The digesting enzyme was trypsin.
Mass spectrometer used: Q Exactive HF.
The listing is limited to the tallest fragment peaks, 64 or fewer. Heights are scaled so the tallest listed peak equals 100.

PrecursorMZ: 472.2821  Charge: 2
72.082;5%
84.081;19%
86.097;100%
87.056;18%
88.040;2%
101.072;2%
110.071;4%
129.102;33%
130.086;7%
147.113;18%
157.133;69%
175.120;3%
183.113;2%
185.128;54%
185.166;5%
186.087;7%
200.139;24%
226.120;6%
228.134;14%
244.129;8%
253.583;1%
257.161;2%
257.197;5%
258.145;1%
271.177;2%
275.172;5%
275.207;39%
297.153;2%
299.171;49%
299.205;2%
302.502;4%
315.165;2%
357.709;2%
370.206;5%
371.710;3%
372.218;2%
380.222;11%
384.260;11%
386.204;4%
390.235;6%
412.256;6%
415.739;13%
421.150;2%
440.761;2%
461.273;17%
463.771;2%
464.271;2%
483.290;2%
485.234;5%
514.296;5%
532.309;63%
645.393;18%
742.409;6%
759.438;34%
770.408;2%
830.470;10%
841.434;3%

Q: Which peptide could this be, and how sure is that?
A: LANIAADKK, probability 99%

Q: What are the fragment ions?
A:
| m/z | ion |
|---|---|
| 84.081 | imm. K-NH3 |
| 86.097 | imm. L/I |
| 87.056 | imm. N |
| 88.040 | imm. D |
| 129.102 | y1-H2O |
| 130.086 | y1-NH3 |
| 147.113 | y1 |
| 157.133 | a2 |
| 185.128 | b2 |
| 186.087 | AN internal |
| 200.139 | NI-CO internal |
| 228.134 | NI internal |
| 244.129 | DK internal |
| 257.197 | y2-H2O |
| 258.145 | y5-NH3++ |
| 271.177 | a3 |
| 275.207 | y2 |
| 299.171 | b3 |
| 315.165 | ADK internal |
| 370.206 | ANIA internal |
| 371.710 | y7-NH3++ |
| 380.222 | y7++ |
| 384.260 | a4 |
| 386.204 | AADK internal |
| 390.235 | y3 |
| 412.256 | b4 |
| 415.739 | y8++ |
| 461.273 | y4 |
| 463.771 | parent-NH3++ |
| 483.290 | b5 |
| 514.296 | y5-H2O |
| 532.309 | y5 |
| 645.393 | y6 |
| 742.409 | y7-NH3 |
| 759.438 | y7 |
| 830.470 | y8 |